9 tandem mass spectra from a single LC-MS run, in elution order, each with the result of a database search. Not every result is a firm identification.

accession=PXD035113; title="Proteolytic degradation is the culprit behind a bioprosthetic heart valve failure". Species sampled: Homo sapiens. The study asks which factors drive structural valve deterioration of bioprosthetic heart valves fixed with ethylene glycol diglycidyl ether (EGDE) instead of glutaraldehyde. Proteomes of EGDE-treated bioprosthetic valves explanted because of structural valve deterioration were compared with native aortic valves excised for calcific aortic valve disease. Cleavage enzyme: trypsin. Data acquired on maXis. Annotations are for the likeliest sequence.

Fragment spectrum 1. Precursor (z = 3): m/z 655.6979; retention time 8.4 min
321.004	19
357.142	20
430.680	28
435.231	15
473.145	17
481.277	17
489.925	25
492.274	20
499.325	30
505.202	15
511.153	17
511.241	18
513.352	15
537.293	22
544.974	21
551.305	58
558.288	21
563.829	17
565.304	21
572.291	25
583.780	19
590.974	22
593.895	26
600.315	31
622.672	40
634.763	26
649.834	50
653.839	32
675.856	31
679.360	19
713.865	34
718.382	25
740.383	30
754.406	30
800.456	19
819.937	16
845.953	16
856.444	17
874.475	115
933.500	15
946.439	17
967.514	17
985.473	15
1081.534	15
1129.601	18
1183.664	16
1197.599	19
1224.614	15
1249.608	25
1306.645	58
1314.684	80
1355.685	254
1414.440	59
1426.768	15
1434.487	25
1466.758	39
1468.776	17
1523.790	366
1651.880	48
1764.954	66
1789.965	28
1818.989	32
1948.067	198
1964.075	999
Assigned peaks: 558.29 -> y5, 1129.60 -> y9, 565.30 -> y9 2+, 1355.69 -> y11 +PE, 713.87 -> y12 2+ +A, 1523.79 -> y13 +P, 1651.88 -> y14 +K, 1764.95 -> y15 +I, 933.50 -> y16 2+ +T, 622.67 -> y16 3+, 874.48 -> b15 2+, 1818.99 -> b16 +A
Candidate: VTIKPAPETEK(cam)RPQDAK
Posterior probability: 0.45
Could also be: VTIKPAPETE(cam)KRPQDAK (0.25); other (0.30)
Same sequence; the site is what is uncertain.

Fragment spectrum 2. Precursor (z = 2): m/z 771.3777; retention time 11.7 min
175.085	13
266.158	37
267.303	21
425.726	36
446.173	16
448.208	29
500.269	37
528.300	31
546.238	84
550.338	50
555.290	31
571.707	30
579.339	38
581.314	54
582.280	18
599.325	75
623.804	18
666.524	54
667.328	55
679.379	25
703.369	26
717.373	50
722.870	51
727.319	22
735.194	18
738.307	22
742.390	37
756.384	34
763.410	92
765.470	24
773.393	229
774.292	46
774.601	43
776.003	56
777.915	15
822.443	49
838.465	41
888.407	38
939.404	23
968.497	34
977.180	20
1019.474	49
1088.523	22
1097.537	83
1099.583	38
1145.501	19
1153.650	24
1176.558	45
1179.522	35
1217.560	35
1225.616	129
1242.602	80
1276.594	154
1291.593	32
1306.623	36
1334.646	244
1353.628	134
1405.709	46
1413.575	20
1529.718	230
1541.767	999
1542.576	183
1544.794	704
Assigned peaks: 555.29 -> y5, 1276.59 -> y11, 266.16 -> b2 +HK, 528.30 -> b4 +VY, 599.33 -> b5 +A, 888.41 -> b7 +C(cam)E, 1088.52 -> b9 +VT, 1353.63 -> b11 +HQ, 581.31 -> b5-H2O
Candidate: HKVYAC(cam)EVTHQGL
Posterior probability: 0.70
Could also be: other (0.30)

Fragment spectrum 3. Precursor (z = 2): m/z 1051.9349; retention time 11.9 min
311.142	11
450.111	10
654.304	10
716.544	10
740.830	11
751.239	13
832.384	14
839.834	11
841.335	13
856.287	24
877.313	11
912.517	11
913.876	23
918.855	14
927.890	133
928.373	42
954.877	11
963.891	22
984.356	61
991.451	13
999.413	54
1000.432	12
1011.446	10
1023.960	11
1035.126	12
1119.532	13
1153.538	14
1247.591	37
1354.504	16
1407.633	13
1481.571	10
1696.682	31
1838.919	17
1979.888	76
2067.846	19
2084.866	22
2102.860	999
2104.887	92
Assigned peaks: 856.29 -> y7, 984.36 -> y8 +Q, 927.89 -> y16 2+, 1119.53 -> b10, 1247.59 -> b11 +Q, 1407.63 -> b12 +C(cam), 1696.68 -> b14 +C(cam)E, 963.89 -> b16 2+ +ET, 999.41 -> b17 2+ +A, 918.86 -> y16-H2O 2+, 839.83 -> b14-H2O 2+, 954.88 -> b16-H2O 2+, 2102.86 -> prec, 450.11 -> int C(cam)C(cam)E
Candidate: FTPTETNKAEQC(cam)C(cam)EETAS
Posterior probability: 0.90
Elemental formula: C84H131N23O36S2 | Calculated mass: 2101.8569 Da | Precursor mass error: -0.8 ppm | Cleavage: one end was not made by the enzyme

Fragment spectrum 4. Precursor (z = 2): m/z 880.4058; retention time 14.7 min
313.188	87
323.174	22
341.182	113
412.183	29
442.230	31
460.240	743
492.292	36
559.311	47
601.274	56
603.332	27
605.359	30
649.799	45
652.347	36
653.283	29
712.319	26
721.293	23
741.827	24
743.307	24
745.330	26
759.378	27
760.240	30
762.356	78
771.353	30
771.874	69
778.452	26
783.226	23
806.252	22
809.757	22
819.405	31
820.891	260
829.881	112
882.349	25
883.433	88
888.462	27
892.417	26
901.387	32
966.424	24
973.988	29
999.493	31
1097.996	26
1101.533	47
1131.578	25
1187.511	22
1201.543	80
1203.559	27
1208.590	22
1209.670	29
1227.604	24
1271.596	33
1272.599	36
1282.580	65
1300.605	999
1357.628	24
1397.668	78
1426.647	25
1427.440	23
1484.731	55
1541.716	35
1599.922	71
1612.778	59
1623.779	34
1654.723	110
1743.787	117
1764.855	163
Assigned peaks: nothing assigned
Candidate: no confident match

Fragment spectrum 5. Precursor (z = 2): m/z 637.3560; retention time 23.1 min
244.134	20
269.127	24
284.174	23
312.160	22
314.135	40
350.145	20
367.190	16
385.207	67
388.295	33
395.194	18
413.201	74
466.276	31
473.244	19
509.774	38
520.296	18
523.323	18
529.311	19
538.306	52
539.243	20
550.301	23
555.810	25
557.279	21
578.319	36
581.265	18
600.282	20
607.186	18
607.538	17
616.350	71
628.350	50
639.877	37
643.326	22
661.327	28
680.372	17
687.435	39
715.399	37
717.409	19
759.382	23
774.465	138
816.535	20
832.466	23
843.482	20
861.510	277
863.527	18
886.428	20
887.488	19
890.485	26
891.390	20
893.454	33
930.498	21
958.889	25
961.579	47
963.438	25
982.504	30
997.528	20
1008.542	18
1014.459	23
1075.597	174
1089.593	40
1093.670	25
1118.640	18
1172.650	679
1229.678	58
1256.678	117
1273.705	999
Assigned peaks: 388.30 -> y3 +KLK, 687.44 -> y6 +ALD, 774.47 -> y7 +S, 861.51 -> y8 +S, 1075.60 -> y10 +DV, 538.31 -> y10 2+, 1172.65 -> y11 +P, 314.14 -> b3 +TPD, 413.20 -> b4 +V, 886.43 -> b9, 843.48 -> y8-H2O, 578.32 -> y11-NH3 2+, 395.19 -> b4-H2O, 385.21 -> a4, 628.35 -> prec-H2O 2+, 1273.71 -> prec
Candidate: TPDVSSALDKLK
Posterior probability: 0.99
Elemental formula: C55H96N14O20 | Calculated mass: 1272.6925 Da | Precursor mass error: +3.9 ppm | Cleavage: one end was not made by the enzyme

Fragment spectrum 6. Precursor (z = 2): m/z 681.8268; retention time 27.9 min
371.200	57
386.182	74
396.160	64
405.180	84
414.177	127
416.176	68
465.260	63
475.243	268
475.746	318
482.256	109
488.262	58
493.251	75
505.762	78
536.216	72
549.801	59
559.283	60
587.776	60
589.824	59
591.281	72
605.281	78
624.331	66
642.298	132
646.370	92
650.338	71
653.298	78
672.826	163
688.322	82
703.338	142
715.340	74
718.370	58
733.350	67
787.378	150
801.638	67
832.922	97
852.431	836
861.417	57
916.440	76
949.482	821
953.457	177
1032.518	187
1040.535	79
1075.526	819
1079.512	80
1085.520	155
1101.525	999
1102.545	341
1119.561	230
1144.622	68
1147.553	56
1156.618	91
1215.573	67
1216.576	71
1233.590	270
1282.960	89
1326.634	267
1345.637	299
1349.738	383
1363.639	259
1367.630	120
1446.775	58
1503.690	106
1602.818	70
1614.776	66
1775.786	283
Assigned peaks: 482.26 -> y4, 642.30 -> y5 +C(cam), 852.43 -> y7 +PI, 949.48 -> y8 +P, 475.24 -> y8 2+, 1032.52 -> y9 +T(-h2o), 1119.56 -> y10 +S, 414.18 -> b4, 1101.53 -> y10-H2O, 396.16 -> b4-H2O, 386.18 -> a4, 672.83 -> prec-H2O 2+, 475.75 -> y8 2+ iso1
Candidate: GWST(-h2o)PPIC(cam)SFTK
Posterior probability: 0.85
Could also be: other (0.15)
Elemental formula: C63H91N15O17S | Calculated mass: 1361.6438 Da | Precursor mass error: -3.5 ppm

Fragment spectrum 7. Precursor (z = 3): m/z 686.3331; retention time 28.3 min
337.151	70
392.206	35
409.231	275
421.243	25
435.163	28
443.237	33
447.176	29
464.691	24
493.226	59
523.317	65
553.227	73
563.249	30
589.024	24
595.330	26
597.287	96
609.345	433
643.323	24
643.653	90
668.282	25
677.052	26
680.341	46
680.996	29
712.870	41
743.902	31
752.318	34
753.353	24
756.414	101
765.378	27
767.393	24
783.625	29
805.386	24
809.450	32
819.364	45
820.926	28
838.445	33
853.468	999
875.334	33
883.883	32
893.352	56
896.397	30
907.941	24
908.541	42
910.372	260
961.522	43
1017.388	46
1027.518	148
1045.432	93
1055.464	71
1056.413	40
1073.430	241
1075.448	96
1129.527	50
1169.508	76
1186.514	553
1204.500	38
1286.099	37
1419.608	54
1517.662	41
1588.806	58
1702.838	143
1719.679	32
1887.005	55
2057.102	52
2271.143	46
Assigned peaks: 409.23 -> y3 +PHR, 609.35 -> y5 +SL, 756.41 -> y6 +F, 853.47 -> y7 +P, 1702.84 -> y13, 643.32 -> y15 3+ +PQ, 464.69 -> b7 2+, 392.21 -> y3-NH3, 337.15 -> b3-H2O, 553.23 -> b5-H2O, 910.37 -> b7-H2O, 1073.43 -> b8-H2O, 1186.51 -> b9-H2O, 1517.66 -> b12-H2O
Candidate: EPQDTYH(cam)YLPFSLPHR
Posterior probability: 0.35
Could also be: other (0.65)

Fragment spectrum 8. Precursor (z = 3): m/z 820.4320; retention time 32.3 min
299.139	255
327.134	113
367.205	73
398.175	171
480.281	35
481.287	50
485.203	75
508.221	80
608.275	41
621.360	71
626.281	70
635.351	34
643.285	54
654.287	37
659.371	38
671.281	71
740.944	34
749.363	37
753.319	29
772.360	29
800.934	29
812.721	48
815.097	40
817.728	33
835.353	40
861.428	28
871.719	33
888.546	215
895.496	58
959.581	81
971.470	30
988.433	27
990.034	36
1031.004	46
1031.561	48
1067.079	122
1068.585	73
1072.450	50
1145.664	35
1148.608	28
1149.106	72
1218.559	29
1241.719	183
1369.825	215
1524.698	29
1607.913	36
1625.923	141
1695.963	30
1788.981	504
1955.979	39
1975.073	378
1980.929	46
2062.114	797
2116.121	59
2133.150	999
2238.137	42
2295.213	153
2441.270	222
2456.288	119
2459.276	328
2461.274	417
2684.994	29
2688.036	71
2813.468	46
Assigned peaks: 480.28 -> y4, 888.55 -> y8, 959.58 -> y9 +A, 1241.72 -> y12 +PGQ, 621.36 -> y12 2+, 1369.83 -> y13 +K, 1625.92 -> y15 +QQ, 1788.98 -> y16 +Y, 1975.07 -> y17 +W, 2062.11 -> y18 +S, 1031.56 -> y18 2+, 2133.15 -> y19 +A, 1067.08 -> y19 2+, 1148.61 -> y20 2+ +Y, 327.13 -> b2 +YY, 398.18 -> b3 +A, 485.20 -> b4 +S, 671.28 -> b5 +W, 1218.56 -> b9, 2116.12 -> y19-NH3, 1072.45 -> b8-H2O, 2238.14 -> b19-H2O, 299.14 -> a2, 643.29 -> a5, 2459.28 -> prec, 508.22 -> int YASW, 1149.11 -> y20 2+ iso1
Candidate: YYASWYQQKPGQAPVLVIYGK
Posterior probability: 0.99
Elemental formula: C119H171N27O30 | Calculated mass: 2458.2685 Da | Precursor mass error: +2.3 ppm | Cleavage: one end was not made by the enzyme

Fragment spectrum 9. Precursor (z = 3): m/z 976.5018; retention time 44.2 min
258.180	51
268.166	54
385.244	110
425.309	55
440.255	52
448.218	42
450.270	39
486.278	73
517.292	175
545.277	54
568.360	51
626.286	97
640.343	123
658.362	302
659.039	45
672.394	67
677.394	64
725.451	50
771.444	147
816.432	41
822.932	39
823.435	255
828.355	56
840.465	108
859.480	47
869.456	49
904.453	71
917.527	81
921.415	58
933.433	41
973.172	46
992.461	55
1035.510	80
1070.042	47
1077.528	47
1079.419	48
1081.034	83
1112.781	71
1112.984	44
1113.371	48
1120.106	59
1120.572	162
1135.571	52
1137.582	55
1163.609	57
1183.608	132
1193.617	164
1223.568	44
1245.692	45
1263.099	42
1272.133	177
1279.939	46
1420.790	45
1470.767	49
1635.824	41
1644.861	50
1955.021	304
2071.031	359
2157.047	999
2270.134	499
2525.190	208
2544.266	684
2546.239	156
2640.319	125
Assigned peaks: 517.29 -> y5, 1644.86 -> y16, 822.93 -> y16 2+, 1035.51 -> y19 2+ +DFY, 2157.05 -> y20 +S, 2270.13 -> y21 +I, 1135.57 -> y21 2+, 1272.13 -> y23 2+ +C(cam)L, 385.24 -> b4, 545.28 -> b5 +C(cam), 658.36 -> b6 +L, 771.44 -> b7 +I, 1120.57 -> b10 +SDF, 1183.61 -> y22-NH3 2+, 268.17 -> b3-H2O, 640.34 -> b6-H2O, 840.47 -> b8-H2O, 258.18 -> a3, 486.28 -> int LVC(cam)L
Candidate: ATLVC(cam)LISDFYPGAVTVAW(diox)KADSSPVK
Posterior probability: 0.35
Could also be: other (0.65)